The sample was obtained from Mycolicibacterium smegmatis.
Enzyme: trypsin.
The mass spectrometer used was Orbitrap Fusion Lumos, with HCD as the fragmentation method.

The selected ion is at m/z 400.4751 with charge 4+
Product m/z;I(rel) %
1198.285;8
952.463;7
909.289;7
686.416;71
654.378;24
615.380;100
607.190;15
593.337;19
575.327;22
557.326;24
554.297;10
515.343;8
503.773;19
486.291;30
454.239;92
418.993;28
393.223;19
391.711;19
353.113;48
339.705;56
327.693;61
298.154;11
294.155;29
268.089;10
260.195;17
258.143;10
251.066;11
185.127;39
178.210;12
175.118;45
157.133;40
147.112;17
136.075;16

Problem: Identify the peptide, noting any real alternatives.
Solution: GVHVVTVNDYLARR
Match confidence: very strong, 99%
Lower-ranked matches: none found

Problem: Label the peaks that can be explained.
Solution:
| m/z | ion |
|---|---|
| 136.08 | imm(Y) |
| 175.12 | y1 |
| 294.16 | b3 |
| 339.71 | y5²⁺ |
| 393.22 | b4 |
| 454.24 | y7²⁺ |
| 503.77 | y8²⁺ |
| 515.34 | y4 |
| 554.30 | y9²⁺ |
| 575.33 | b6-H2O |
| 593.34 | b6 |

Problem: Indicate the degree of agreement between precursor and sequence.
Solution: Since the calculated m/z is 400.4745, the error works out to +1.5 ppm.

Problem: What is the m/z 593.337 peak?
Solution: The peak at m/z 593.337 is b6: the first 6 residues (GVHVVT), charge 1+.